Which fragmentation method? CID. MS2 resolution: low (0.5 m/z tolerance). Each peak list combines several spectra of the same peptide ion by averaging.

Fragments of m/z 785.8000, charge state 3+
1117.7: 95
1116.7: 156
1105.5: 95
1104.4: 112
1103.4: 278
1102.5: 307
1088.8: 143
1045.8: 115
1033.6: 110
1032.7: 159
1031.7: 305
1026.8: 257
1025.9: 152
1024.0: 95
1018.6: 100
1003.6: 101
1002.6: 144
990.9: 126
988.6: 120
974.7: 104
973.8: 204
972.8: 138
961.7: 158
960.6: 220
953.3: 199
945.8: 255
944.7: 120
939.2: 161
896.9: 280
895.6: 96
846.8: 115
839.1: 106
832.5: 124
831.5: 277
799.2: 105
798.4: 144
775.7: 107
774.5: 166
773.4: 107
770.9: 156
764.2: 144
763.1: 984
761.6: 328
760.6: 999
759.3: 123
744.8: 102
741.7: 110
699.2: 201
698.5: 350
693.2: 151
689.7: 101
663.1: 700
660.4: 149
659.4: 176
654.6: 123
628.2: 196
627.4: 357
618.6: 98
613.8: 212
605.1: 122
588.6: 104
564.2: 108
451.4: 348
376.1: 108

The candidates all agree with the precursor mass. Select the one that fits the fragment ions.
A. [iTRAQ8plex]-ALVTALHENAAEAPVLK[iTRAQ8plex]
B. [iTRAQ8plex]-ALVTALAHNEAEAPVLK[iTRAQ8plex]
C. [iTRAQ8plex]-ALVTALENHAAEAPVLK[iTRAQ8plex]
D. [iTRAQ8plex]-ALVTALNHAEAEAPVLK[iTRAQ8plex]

C fits best.

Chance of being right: 99%
Interpreted peaks: {"760.6": "y(4)+", "763.1": "b(12)++", "663.1": "b(10)++", "627.4": "b(9)++", "698.5": "b(11)++", "451.4": "y(1)+", "761.6": "y(4)+ isotope", "1102.5": "y(8)+", "1031.7": "y(7)+", "831.5": "y(5)+", "960.6": "y(6)+", "953.3": "b(16)++", "1032.7": "y(7)+ isotope", "961.7": "y(6)+ isotope", "1116.7": "b(8)+", "798.4": "b(13)++ or y(12)++", "1002.6": "b(7)+", "990.9": "y(16)++", "832.5": "y(5)+ isotope", "376.1": "b(1)+", "1003.6": "b(7)+ isotope", "1117.7": "b(8)+ isotope"}